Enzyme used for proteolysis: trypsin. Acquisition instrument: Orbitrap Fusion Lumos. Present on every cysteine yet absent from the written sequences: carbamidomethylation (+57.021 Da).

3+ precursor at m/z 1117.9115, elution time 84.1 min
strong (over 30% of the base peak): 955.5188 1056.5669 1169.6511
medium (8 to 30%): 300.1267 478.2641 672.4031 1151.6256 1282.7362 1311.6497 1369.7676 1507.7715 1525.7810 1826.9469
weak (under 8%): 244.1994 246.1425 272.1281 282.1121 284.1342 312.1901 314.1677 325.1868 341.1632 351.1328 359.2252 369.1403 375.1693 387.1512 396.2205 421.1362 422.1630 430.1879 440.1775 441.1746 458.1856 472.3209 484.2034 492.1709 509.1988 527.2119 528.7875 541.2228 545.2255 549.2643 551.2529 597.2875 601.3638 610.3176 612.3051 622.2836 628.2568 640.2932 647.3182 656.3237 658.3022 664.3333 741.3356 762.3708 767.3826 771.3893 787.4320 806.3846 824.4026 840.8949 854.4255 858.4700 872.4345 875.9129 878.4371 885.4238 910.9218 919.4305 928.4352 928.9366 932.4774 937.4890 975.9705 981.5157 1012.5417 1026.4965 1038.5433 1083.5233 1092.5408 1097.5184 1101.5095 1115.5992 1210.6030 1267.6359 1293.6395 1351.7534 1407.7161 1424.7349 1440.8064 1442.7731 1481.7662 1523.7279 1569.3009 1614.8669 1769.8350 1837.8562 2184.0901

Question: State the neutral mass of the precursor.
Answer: 3350.713 Da, which is the difference m/z − 1.00728 multiplied by 3.

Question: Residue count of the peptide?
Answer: The peptide has 32 residues.

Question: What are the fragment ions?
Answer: y4 472.32; y5 +E 601.36; y6 +A 672.40; y7 +D 787.43; y8 +A 858.47; y9 +P 955.52; y9++ 478.26; y10 +T 1056.57; y10++ 528.79; y11 +L 1169.65; y12 +L 1282.74; y13 +S 1369.77; y14 +A 1440.81; y16 +SS 1614.87; y18 +PD 1826.95; y30++ 1569.30; b3 +TLP 312.19; b9 981.52; b10 +G 1038.54; b11 +I 1151.63; b12 +C 1311.65; b12++ 656.32; b13 +L 1424.73; b14 +T 1525.78; y13-H2O 1351.75; y21-NH3 2184.09; y21-NH3++ 1092.54; b12-H2O 1293.64; b12-H2O++ 647.32; b13-NH3 1407.72; b14-H2O 1507.77; b20-H2O++ 1026.50; b21-NH3++ 1083.52; int PIN 325.19; int CLT 375.17; int PDSS 387.15; int PINA 396.22; int PDSSA 458.19; int PADAE 484.20; int PADAEI 597.29

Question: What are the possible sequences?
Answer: TLPINASFHGICLTPDSSASLLTPADAEIIAR - 99%

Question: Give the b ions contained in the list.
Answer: b3, b9, b10, b11, b12, b13 and b14.